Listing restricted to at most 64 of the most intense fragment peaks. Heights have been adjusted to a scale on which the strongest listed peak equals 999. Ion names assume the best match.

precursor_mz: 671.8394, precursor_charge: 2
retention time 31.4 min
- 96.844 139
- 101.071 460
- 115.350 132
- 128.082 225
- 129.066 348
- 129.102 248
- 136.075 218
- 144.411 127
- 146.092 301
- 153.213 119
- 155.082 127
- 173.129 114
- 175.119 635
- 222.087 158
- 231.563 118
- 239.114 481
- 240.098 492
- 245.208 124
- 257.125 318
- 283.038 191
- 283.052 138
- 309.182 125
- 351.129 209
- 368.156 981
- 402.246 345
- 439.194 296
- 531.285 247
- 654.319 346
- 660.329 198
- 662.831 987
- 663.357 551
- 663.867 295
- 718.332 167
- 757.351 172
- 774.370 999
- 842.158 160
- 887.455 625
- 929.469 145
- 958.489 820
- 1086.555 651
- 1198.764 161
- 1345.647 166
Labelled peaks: {"175.119": "y_1 +R", "402.246": "y_3 +NL", "531.285": "y_4 +E", "660.329": "y_5 +E", "774.370": "y_6 +N", "887.455": "y_7 +L", "958.489": "y_8 +A", "1086.555": "y_9 +Q", "257.125": "b_2 +QQ", "757.351": "y_6-NH3", "239.114": "b_2-H2O", "240.098": "b_2-NH3", "368.156": "b_3-NH3", "439.194": "b_4-NH3", "101.071": "a_1", "662.831": "prec-H2O²⁺"}
Sequence: QQQALNEENLR, 99%
PTMs: none
Chemical formula: C54H91N19O21
Precursor mass error: +0.4 ppm
Explained intensity: 63%
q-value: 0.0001
Source protein: ATPase family AAA domain containing 3A (ATAD3A, A0A671TGE2)
Location: 143-153
Organism: Sparus aurata
Measured neutral mass: 1341.664 Da

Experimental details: Species sampled: Sparus aurata. Experimental condition: material: liver; trial: overcrowding; time: 54 days. Proteins were cut into peptides with trypsin. What were the spectra measured on? Q Exactive.